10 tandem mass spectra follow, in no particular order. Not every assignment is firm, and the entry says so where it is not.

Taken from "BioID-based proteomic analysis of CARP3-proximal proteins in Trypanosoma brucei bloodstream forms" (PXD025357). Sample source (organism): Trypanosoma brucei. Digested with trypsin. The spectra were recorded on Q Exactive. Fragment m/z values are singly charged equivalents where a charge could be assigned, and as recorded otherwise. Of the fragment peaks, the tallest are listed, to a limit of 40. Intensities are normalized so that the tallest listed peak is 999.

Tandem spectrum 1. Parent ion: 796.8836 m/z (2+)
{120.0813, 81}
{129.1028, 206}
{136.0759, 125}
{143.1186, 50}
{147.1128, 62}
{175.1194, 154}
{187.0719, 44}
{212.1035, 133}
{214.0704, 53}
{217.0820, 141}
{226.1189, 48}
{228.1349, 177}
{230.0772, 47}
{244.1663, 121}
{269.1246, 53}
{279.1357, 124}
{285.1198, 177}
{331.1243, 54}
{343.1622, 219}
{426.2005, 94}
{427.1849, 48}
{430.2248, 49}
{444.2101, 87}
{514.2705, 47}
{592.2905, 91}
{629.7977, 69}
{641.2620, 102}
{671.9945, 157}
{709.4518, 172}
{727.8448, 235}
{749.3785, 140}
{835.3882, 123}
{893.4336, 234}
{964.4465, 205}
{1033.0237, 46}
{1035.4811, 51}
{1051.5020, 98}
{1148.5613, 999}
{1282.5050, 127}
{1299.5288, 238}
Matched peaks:
129.1028	y1-H2O
136.0759	immonium Y
147.1128	y1
217.0820	int DT
228.1349	b2
230.0772	int ND
244.1663	y2
331.1243	int NDT
343.1622	b3
426.2005	b4-H2O
427.1849	b4-NH3
444.2101	b4
749.3785	y7
893.4336	y9
1051.5020	y11
1148.5613	y12
Likeliest peptide: LNDTPSAGSPSASYPK isolated at M+1
P(correct): 0.99

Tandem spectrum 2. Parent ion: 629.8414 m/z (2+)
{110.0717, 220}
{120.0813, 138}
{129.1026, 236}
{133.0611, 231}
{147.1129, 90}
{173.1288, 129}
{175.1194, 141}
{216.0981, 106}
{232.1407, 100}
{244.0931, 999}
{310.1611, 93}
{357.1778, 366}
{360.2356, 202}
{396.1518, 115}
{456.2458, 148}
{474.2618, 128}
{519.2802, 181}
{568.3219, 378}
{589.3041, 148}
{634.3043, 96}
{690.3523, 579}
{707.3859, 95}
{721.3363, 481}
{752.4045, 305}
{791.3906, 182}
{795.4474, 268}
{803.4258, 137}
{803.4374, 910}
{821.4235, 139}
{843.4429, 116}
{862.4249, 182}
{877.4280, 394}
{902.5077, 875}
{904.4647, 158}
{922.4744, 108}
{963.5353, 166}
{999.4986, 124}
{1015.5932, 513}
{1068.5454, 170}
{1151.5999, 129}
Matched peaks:
175.1194	y1
216.0981	a2
232.1407	y2
244.0931	b2
357.1778	b3
360.2356	y3
456.2458	b4
589.3041	y5
690.3523	y6
803.4374	y7
902.5077	y8
1015.5932	y9
Likeliest peptide: N[Deamidated]QIVITNDKGR
P(correct): 0.65
Runners-up: NQ[Deamidated]IVITNDKGR (confidence 0.35)

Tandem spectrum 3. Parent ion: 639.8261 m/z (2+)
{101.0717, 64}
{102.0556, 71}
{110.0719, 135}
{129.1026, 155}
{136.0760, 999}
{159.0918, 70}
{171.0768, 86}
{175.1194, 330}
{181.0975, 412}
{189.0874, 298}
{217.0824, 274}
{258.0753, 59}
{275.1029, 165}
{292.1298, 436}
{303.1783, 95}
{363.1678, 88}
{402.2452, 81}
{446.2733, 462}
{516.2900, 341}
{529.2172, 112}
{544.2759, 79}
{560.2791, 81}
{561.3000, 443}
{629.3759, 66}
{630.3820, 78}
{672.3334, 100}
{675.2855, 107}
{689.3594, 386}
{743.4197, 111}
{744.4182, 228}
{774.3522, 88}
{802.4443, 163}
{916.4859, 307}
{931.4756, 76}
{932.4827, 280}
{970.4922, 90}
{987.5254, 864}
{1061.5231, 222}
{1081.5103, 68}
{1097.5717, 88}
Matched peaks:
101.0717	immonium Q
136.0760	immonium Y
175.1194	y1
275.1029	b2-NH3
292.1298	b2
363.1678	b3
446.2733	y4
544.2759	y5-NH3
561.3000	y5
672.3334	y6-NH3
689.3594	y6
802.4443	y7
916.4859	y8
970.4922	y9-NH3
987.5254	y9
1097.5717	y10-H2O
Likeliest peptide: YQANLQN[Deamidated]GTIR
P(correct): 0.99

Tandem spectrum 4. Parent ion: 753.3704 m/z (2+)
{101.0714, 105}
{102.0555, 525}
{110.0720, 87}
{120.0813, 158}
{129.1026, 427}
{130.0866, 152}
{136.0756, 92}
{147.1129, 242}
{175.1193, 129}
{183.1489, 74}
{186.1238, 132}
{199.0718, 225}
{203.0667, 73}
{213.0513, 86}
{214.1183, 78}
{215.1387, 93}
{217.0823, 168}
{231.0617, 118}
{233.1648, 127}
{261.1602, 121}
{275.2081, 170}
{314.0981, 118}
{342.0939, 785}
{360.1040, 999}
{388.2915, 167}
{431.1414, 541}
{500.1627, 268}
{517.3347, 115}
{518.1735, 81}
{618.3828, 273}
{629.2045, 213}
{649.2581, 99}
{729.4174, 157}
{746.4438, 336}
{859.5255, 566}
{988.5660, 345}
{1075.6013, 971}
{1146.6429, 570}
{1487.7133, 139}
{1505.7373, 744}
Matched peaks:
101.0714	immonium Q
102.0555	immonium E
129.1026	y1-H2O
130.0866	y1-NH3
147.1129	y1
199.0718	int SE-H2O
203.0667	a2
213.0513	b2-H2O
217.0823	int SE
231.0617	b2
275.2081	y2
342.0939	b3-H2O
360.1040	b3
388.2915	y3
431.1414	b4
500.1627	b5-H2O
517.3347	y4
518.1735	b5
618.3828	y5
629.2045	b6-H2O
729.4174	y6-NH3
746.4438	y6
859.5255	y7
988.5660	y8
1075.6013	y9
1146.6429	y10
1505.7373	precursor
Likeliest peptide: [Formyl]-DSEASEIQTELKK
P(correct): 0.85
Runners-up: DS[Formyl]EASEIQTELKK (confidence 0.05)

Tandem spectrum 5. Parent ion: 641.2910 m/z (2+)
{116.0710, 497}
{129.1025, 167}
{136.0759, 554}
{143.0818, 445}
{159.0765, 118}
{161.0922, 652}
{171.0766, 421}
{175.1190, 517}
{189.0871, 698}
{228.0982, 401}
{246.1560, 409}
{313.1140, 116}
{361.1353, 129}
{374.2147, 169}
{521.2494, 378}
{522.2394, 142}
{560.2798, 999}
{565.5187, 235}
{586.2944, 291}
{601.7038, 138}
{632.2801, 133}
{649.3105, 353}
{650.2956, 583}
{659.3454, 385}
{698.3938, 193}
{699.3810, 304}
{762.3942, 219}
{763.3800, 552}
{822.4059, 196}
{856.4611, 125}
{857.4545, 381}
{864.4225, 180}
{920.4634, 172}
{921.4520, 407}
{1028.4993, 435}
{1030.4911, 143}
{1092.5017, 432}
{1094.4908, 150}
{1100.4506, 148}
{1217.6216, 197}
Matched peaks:
159.0765	int TG
161.0922	a2
171.0766	b2-H2O
175.1190	y1
189.0871	b2
228.0982	b3-H2O
246.1560	y2
361.1353	b4
374.2147	y3
521.2494	y4
586.2944	y5-CH4SO
650.2956	y5
699.3810	y6-CH4SO
763.3800	y6
864.4225	y7
921.4520	y8
Likeliest peptide: STGDGTLQ[Deamidated]M[Oxidation]QAR
P(correct): 0.70
Runners-up: STGDGTLQM[Oxidation]Q[Deamidated]AR (confidence 0.05)

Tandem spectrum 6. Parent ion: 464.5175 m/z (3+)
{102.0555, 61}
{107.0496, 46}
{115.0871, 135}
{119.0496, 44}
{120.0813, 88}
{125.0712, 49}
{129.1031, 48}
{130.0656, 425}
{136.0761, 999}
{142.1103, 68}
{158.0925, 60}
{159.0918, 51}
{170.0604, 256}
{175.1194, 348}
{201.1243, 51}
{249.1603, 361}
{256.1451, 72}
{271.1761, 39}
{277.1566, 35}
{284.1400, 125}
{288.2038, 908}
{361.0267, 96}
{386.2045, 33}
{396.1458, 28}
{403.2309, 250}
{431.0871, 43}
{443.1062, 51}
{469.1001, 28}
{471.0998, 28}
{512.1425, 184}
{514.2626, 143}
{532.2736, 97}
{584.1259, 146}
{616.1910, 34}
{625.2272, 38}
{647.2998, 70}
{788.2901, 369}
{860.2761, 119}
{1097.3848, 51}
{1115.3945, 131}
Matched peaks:
102.0555	immonium E
158.0925	y1-NH3
175.1194	y1
271.1761	y2-NH3
288.2038	y2
386.2045	y3-NH3
403.2309	y3
514.2626	y4-H2O
532.2736	y4
647.2998	y5
860.2761	b8
Likeliest peptide: PEADDGC[Carbamidomethyl]DEDLR
P(correct): 0.90

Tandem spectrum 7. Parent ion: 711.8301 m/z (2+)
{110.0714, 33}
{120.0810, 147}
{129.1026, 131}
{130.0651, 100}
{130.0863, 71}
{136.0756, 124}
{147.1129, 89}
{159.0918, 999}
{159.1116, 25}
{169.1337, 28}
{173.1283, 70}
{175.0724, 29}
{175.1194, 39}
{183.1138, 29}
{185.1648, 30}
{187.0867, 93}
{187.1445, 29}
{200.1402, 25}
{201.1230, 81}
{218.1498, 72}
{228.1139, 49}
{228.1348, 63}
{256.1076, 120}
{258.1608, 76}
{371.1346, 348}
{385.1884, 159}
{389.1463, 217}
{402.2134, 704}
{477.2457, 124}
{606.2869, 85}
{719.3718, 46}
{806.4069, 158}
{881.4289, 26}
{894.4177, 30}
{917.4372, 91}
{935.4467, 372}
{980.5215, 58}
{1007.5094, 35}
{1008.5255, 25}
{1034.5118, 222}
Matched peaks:
129.1026	y1-H2O
130.0863	y1-NH3
147.1129	y1
159.0918	immonium W
175.0724	a2
200.1402	y2-H2O
201.1230	y2-NH3
218.1498	y2
371.1346	b3-H2O
389.1463	b3
402.2134	y3-H2O
477.2457	y4
606.2869	y5
719.3718	y6
806.4069	y7
917.4372	y8-H2O
935.4467	y8
1034.5118	y9
Likeliest peptide: DSWVESLEGW[Oxidation]AK
P(correct): 0.75

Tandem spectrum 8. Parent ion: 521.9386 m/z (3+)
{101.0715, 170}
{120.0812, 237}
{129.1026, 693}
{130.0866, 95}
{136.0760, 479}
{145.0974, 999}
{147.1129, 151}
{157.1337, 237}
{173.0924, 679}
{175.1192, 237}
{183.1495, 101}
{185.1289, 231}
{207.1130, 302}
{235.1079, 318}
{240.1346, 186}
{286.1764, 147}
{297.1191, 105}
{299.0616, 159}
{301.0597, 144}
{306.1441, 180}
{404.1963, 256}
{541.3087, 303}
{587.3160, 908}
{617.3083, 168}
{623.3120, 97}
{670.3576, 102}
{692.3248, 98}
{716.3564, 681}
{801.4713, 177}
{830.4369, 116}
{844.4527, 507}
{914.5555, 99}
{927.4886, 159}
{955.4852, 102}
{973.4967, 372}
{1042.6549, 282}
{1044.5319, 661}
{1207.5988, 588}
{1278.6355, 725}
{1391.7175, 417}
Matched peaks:
136.0760	immonium Y
145.0974	a2
157.1337	int AI-CO
173.0924	b2
175.1192	y1
185.1289	int AI
207.1130	int AY-CO
235.1079	int AY
286.1764	b3
306.1441	int AYA
587.3160	y5
716.3564	y6
830.4369	b8-H2O
844.4527	y7
955.4852	y8-H2O
973.4967	y8
1044.5319	y9
1207.5988	y10
1278.6355	y11
1391.7175	y12
Likeliest peptide: TAIAYAEKEPSS[Formyl]LR
P(correct): 0.45
Runners-up: TAIAYAEKEPS[Formyl]SLR (confidence 0.45)

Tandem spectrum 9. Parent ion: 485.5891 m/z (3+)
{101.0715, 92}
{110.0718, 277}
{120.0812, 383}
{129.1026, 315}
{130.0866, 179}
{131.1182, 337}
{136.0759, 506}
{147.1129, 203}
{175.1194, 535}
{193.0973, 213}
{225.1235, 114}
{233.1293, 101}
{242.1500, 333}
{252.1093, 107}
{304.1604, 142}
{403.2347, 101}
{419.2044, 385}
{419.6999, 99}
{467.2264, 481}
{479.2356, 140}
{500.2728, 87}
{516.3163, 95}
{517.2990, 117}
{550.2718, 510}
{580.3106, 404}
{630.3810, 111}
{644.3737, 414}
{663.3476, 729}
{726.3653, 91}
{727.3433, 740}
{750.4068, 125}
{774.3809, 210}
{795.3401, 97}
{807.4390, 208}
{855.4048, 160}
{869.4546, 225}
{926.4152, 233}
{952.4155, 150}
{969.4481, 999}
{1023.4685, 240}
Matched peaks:
101.0715	immonium Q
110.0718	immonium H
136.0759	immonium Y
175.1194	y1
242.1500	int GAL
252.1093	b2
304.1604	y2
403.2347	y3
479.2356	b4
516.3163	y4
550.2718	b5
644.3737	y6
807.4390	y7
Likeliest peptide: HNVQAPYGALVER isolated at M+1
P(correct): 0.99

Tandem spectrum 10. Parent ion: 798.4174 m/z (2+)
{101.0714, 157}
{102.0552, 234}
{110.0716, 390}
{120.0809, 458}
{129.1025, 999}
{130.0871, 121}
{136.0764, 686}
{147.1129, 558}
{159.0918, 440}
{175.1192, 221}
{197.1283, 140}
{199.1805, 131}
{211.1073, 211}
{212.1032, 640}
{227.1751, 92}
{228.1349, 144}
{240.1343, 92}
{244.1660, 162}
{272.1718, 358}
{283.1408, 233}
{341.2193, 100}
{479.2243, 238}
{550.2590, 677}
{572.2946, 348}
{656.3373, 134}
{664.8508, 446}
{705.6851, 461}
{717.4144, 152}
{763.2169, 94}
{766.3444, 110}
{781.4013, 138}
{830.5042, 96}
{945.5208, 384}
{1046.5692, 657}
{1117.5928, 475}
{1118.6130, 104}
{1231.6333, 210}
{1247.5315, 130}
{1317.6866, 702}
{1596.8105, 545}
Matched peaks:
102.0552	immonium E
129.1025	y1-H2O
130.0871	y1-NH3
147.1129	y1
211.1073	b2-NH3
228.1349	b2
479.2243	b5
550.2590	b6
656.3373	y12 2+
717.4144	y6
766.3444	b8
830.5042	y7
945.5208	y8
1046.5692	y9
1117.5928	y10
Likeliest peptide: INGPN[Ammonia-loss]ATDLLEEAKK
P(correct): 0.35
Runners-up: IN[Ammonia-loss]GPNATDLLEEAKK (confidence 0.30)